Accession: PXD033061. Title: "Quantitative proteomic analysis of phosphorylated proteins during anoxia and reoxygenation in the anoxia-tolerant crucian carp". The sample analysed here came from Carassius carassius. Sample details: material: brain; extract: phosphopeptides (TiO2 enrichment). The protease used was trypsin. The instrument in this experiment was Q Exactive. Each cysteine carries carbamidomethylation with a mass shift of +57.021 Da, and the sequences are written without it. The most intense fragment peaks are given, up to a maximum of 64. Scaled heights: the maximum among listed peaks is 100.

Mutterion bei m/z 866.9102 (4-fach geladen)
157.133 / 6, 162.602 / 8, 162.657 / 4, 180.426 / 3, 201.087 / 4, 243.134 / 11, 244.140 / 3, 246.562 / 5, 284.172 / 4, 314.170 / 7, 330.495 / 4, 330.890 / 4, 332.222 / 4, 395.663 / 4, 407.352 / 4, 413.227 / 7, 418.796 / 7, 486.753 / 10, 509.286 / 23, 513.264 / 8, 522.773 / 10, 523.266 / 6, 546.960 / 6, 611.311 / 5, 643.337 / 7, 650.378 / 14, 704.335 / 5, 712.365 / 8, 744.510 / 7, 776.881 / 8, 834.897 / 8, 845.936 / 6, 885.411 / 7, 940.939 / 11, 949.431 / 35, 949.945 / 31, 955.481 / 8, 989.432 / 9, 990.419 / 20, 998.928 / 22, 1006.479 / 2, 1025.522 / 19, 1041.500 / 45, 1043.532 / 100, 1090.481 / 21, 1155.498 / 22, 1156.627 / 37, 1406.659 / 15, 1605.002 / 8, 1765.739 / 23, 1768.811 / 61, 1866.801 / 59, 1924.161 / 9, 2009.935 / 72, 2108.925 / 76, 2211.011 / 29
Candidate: QTLQSATIEAIEAIETDEDGEAIRGFS(ph)PQHK, good
Modifications: phosphorylation on S27
Calculated mass: 3463.6144 Da
Protein: Serine/threonine-protein phosphatase (LOC113064066, A0A6P6M0Z0)
Observed mass: 3463.612 Da
Order taken from the database: T2-L3, Q4-A10, I14-E15, D17-D19, G20-S27, P28-Q29, H30-K31
Labelled peaks:
| m/z | ion |
|---|---|
| 284.17 | y2 |
| 509.29 | y4 |
| 1406.66 | y12 |
| 1765.74 | y15 |
| 1866.80 | y16 |
| 2108.93 | y18 |
| 1090.48 | y19++ |
| 1041.50 | y28+++ |
| 834.90 | y30++++ |
| 1043.53 | b10 |
| 1156.63 | b11 |
| 776.88 | y14-H3PO4++ |
| 1768.81 | y16-H3PO4 |
| 949.43 | y17-H3PO4++ |
| 989.43 | y17-H2O++ |
| 2211.01 | y20-H3PO4 |
| 611.31 | b6-H2O |
| 712.37 | b7-H2O |
| 955.48 | b9-NH3 |
| 1025.52 | b10-H2O |
| 201.09 | internal-EA |
| 243.13 | internal-IE |
| 314.17 | internal-IEA |
| 244.14 | internal-IE 13C |